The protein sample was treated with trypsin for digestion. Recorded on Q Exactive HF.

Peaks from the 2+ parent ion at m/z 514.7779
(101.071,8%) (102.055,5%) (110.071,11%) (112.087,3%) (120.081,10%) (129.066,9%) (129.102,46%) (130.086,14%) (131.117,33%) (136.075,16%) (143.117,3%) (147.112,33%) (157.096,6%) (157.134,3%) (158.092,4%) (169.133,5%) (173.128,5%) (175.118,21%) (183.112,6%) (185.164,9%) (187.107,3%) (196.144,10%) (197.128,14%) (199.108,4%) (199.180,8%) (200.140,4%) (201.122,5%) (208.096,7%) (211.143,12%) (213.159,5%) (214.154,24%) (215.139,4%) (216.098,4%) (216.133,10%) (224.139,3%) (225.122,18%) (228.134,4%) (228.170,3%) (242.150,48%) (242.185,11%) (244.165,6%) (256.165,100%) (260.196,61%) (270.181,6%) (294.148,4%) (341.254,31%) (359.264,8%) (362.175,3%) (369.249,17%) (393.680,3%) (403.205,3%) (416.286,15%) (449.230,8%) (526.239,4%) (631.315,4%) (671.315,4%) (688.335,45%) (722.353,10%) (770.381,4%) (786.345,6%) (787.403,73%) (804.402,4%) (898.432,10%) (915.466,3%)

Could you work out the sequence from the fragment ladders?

The precursor at m/z 514.7779, charge 2+, has a neutral mass of 1027.541 Da.

y series read C-terminus first; origin at water plus a proton (19.018):
y1 175.118: +156.100 = R
y3 403.205: +228.087 = a gap (could be M + P, or N + N, in either order)
y5 631.315: +228.110 = a gap (could be D + L/I, or E + V, or M + P, in either order)
y6 688.335: +57.020 = G
y7 787.403: +99.068 = V
y8 915.466: +128.063 = Q
How far from the last y ion to MH+? 113.08 = L/I

These steps get as far as LQVG(228.110 Da)(228.087 Da)R, leaving the gaps open. Read L as L or I.

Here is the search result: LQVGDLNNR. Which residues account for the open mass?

228.110 = DL (calculated 228.111)
228.087 = NN (calculated 228.086)
Total: 1027.541 Da calculated, 1027.541 Da from the precursor.

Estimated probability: 0.99
Ions assigned:
ion	m/z
immonium Q	101.071
immonium R-NH3	112.087
y1-NH3	158.092
y1	175.118
a2	214.154
b2-H2O	224.139
b2-NH3	225.122
b2	242.150
y3	403.205
y8-H2O^2	449.230
y5	631.315
y6-NH3	671.315
y6	688.335
y7-NH3	770.381
y7	787.403
y8-NH3	898.432
y8	915.466